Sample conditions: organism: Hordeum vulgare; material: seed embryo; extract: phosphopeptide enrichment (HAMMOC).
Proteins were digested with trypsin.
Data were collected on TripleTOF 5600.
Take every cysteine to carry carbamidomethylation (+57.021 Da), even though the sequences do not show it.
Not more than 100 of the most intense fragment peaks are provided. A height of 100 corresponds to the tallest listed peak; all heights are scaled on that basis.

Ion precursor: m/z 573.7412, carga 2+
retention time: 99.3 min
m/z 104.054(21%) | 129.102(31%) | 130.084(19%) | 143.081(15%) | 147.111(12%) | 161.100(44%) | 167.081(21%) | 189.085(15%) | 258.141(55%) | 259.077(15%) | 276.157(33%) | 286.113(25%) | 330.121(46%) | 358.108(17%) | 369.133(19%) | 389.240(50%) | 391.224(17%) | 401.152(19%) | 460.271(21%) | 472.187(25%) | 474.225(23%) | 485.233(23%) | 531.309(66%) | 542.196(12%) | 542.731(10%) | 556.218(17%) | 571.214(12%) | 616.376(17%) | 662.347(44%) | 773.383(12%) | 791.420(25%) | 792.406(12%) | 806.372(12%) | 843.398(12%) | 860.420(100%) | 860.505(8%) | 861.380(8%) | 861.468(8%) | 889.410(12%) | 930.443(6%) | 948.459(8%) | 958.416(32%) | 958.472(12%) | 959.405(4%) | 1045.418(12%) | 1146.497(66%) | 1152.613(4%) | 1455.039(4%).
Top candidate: TSS(ph)EMAAIEK 98%
Elemental formula: C43H76N11O21PS
Monoisotopic mass: 1145.4676 Da
Intensity explained: 46%
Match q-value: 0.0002
Residues whose order the peaks leave open: S3-E4
Explained peaks: {"147.111": "y1", "276.157": "y2", "389.240": "y3", "460.271": "y4", "531.309": "y5", "662.347": "y6", "1045.418": "y9", "189.085": "b2", "129.102": "y1-H2O", "130.084": "y1-NH3", "258.141": "y2-H2O", "773.383": "y7-H2O", "860.420": "y8-H3PO4", "474.225": "y9-H3PO4++", "143.081": "AA internal"}